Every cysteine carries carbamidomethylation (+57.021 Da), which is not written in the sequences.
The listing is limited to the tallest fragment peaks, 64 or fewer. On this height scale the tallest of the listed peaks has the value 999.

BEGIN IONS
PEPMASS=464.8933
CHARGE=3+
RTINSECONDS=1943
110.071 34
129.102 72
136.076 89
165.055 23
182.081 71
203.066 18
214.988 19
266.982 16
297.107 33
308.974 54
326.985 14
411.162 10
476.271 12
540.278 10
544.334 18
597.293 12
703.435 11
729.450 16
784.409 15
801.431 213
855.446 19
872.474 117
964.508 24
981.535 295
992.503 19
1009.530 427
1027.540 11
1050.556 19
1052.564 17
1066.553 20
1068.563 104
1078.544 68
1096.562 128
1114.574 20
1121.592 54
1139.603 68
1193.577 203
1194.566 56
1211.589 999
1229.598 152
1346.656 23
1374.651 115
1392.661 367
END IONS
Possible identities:
- YRRLPDAHSDY - 99%
Mods: none | Elemental formula: C61H89N19O19 | Error: -0.1 ppm | Share of listed intensity explained: 85% | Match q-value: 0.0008 | Precursor neutral mass: 1391.658 Da | Order taken from the database: L4-D6
Ion assignments:
| m/z | ion |
|---|---|
| 182.081 | y1 |
| 297.107 | y2 |
| 1229.598 | y10 |
| 476.271 | b3 |
| 801.431 | b6 |
| 872.474 | b7 |
| 1009.530 | b8 |
| 1096.562 | b9 |
| 1211.589 | b10 |
| 784.409 | b6-NH3 |
| 855.446 | b7-NH3 |
| 992.503 | b8-NH3 |
| 1078.544 | b9-H2O |
| 1193.577 | b10-H2O |
| 1194.566 | b10-NH3 |
| 597.293 | b10-H2O²⁺ |
| 981.535 | a8 |
| 1068.563 | a9 |
| 1392.661 | prec |
| 203.066 | int(SD) |
| 411.162 | int(DAHS) |
| 110.071 | Imm-H |
| 136.076 | Imm-Y |

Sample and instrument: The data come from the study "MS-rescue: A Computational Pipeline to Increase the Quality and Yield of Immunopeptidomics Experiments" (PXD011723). Sample species: Homo sapiens. Sample details: strain: Jurkat; material: cells; health: T-cell acute lymphoblastic leukemia; treatment: lysis with Triton X-100; dose: 0.113% (w/v); detergent concentration: high relative to critical micelle concentration; extract: HLA class I immunoprecipitation (W6/32); fraction: pooled odd fractions. Protease: none. The mass spectrometer used for acquisition was Orbitrap Fusion Lumos.